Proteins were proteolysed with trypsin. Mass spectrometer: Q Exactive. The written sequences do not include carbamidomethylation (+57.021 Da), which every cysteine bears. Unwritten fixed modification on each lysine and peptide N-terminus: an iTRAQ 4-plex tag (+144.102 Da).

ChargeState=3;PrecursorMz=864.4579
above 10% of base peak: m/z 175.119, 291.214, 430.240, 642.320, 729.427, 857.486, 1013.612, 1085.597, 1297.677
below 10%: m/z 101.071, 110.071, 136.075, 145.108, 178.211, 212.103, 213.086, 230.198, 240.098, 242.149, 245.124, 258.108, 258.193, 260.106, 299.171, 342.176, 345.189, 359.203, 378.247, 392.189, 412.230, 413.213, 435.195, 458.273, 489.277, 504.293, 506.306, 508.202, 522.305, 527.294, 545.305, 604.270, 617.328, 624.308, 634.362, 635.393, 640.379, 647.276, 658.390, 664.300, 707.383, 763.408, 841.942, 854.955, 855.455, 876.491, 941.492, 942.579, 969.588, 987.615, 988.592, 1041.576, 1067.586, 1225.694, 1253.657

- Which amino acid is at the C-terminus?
  Residue: lysine (K).

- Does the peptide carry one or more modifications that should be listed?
  No.

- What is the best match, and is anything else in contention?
  EALSLAQMQEQTLQLEQQSK
Chance of being right: 99%

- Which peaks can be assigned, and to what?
  430.240 y6-NH3(2+) | 857.486 b7 | 291.214 y1 | 729.427 b6 | 378.247 y2 | 545.305 b4 | 145.108 cleaved tag | 527.294 b4-H2O | 640.379 b5-H2O | 658.390 b5 | 458.273 b3 | 345.189 b2 | 763.408 y5 | 876.491 y6 | 489.277 y3-NH3 | 101.071 immonium Q | 506.306 y3 | 634.362 y4

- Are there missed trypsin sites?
  Zero missed sites.

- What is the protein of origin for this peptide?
  ATPase family AAA domain-containing protein 3A (Atad3a, Q925I1), residues 72 to 91.

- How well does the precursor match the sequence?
  From the calculated m/z, 864.4578, an error of +0.1 ppm follows.

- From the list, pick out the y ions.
  y1, y2, y3, y4, y5 and y6.